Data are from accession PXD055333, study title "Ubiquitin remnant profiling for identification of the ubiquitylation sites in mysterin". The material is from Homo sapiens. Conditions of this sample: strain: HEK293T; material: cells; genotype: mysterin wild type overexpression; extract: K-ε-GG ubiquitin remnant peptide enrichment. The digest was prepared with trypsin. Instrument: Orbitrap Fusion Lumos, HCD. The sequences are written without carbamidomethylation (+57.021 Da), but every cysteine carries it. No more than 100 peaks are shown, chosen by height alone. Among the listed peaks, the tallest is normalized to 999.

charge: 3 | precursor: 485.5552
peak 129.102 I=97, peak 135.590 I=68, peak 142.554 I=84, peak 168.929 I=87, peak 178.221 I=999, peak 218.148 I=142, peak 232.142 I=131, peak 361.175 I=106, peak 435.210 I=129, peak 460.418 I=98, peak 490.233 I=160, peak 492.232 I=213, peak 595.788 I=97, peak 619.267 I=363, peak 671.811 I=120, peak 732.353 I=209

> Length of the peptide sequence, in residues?
12 amino acid residues.

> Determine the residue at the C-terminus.
Arginine, symbol R.

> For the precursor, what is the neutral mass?
From (m/z − 1.00728) × 3 we get 1453.644 Da.

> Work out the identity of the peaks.
y2 +GR 232.142; y4 +EE 490.233; y5 +E 619.267; y6 +L 732.353; y7^2 +H 435.210; y8^2 +N 492.232

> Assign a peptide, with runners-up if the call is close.
NDELNHLEEEGR
Match confidence: 99%

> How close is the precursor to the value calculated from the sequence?
The calculated m/z comes out at 485.5551, for an error of +0.3 ppm.

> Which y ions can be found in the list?
y2, y4, y5, y6, y7 and y8.

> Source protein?
E3 ubiquitin-protein ligase RNF213 (RNF213, Q63HN8), residues 4192 to 4203.

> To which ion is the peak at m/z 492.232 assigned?
What appears at m/z 492.232 is y8^2, namely the last 8 residues (NHLEEEGR), charge 2+.